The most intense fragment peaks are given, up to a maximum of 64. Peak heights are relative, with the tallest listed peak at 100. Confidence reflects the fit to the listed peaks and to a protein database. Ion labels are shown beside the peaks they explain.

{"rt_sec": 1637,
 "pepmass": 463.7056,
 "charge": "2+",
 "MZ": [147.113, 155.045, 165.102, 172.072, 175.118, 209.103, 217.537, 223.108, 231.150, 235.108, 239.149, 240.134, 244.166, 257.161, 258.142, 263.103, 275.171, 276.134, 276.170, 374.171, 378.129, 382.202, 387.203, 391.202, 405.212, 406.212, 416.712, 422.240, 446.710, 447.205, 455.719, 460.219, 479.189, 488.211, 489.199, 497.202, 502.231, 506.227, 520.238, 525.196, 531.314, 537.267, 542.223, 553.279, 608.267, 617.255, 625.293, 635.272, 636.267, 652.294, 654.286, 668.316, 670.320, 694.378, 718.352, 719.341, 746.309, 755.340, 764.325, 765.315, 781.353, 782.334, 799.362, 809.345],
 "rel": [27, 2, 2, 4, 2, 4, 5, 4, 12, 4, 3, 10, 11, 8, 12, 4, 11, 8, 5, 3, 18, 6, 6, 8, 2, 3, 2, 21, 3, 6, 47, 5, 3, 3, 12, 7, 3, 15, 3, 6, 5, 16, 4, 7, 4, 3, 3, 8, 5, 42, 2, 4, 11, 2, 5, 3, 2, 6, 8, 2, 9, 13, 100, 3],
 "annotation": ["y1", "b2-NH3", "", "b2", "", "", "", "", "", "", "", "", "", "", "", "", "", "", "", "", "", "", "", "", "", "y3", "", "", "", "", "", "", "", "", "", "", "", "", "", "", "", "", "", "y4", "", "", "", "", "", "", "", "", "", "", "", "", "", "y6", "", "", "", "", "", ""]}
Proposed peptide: GNSDFC(cam)VK
Confidence: highly likely
PTMs: carbamidomethylation on C6 | Calculated mass: 925.3964 Da | Error: +0.3 ppm | Matched intensity: 8% | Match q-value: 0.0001 | Protein: Adenosylhomocysteinase 3 (AHCYL2, A6QLP2) | Precursor neutral mass: 925.397 Da | Order not shown by the fragments: G1-N2, S3-D4, C6-V7
Probably co-isolated: KFDDFQK (2+, m/z 464.23): 275.171 is y2, 276.170 is b2, 422.240 is y3, 506.227 is b4, 537.267 is y4, 652.294 is y5, 781.353 is b6, 799.362 is y6

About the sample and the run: The specimen is from Bos taurus. Conditions of this sample: material: hypothalamic arcuate nucleus. The sample was digested using trypsin. Data were collected with HCD fragmentation on Q Exactive HF.